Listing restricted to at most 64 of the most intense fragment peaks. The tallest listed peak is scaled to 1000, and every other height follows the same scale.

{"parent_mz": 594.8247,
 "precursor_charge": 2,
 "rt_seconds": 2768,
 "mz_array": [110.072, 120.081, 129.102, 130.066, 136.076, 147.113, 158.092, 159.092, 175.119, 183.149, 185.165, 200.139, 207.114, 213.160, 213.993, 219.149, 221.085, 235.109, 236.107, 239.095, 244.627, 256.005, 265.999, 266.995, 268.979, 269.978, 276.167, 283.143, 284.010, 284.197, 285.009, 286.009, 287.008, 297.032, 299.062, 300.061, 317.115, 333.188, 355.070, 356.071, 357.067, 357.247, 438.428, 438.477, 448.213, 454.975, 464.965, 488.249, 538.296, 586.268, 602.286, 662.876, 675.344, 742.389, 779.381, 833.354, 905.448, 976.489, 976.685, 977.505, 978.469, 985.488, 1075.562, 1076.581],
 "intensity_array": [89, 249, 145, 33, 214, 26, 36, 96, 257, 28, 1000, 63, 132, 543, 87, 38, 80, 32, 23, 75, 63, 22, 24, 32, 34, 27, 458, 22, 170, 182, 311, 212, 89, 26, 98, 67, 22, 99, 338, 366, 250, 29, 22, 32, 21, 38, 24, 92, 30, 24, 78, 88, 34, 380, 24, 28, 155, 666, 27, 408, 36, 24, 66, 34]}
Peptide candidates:
- IVAYFGSYLR - 0.99
Modifications: none
Formula: C58H85N13O14
Calculated mass: 1187.6339 Da
From protein: Mitogen-activated protein kinase kinase kinase kinase 3 (MAP4K3, Q8IVH8)
Organism: Homo sapiens
Observed mass: 1187.635 Da
Order taken from the database: F5-G6, S7-L9
Ions assigned: 175.12 y1; 538.30 y4; 742.39 y6; 905.45 y7; 976.49 y8; 1075.56 y9; 213.16 b2; 284.20 b3; 158.09 y1-NH3; 185.17 a2; 207.11 internal AY-CO; 235.11 internal AY; 120.08 imm(F); 136.08 imm(Y)

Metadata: The sample was prepared from Homo sapiens. Fragmented by HCD.